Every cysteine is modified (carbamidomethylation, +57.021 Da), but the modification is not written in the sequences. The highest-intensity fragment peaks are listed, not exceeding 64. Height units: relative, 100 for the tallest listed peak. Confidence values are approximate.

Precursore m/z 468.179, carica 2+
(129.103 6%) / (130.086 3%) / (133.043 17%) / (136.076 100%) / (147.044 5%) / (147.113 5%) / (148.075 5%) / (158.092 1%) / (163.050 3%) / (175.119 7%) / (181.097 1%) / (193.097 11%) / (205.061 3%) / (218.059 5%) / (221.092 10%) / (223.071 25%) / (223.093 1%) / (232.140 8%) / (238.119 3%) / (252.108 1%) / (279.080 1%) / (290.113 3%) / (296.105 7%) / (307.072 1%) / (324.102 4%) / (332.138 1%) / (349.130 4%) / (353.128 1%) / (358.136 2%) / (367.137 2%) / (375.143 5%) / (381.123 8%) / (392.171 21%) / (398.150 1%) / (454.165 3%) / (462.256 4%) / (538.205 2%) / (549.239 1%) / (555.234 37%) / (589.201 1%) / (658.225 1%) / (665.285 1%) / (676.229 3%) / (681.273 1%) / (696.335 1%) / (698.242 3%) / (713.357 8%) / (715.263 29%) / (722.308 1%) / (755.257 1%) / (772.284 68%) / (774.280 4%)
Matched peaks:
y1	175.119
y2	232.140
y3	392.171
y4	555.234
y5	715.263
y5^2+	358.136
y6	772.284
b2	221.092
b3	381.123
y1-NH3	158.092
y3-NH3	375.143
y4-NH3	538.205
y5-NH3	698.242
y6-NH3	755.257
a2	193.097
a3	353.128
internal GC	218.059
internal CY-CO	296.105
internal CY	324.102
immonium C(cam)	133.043
immonium Y	136.076
Interpretation: YGCYCGR [99%]
Modified residues: only the fixed ones
Explained intensity: 77%
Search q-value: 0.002
Cleavage: one end was not made by the enzyme

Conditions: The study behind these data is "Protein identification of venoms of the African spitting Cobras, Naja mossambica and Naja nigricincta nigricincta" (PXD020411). Species listed for the study: Naja mossambica and Naja nigricincta nigricincta. Recorded for this sample: material: venom; extract: unstained SDS-PAGE, in-gel trypsin digestion; method: DDA re-run with precursor exclusion list. Proteolysis: trypsin.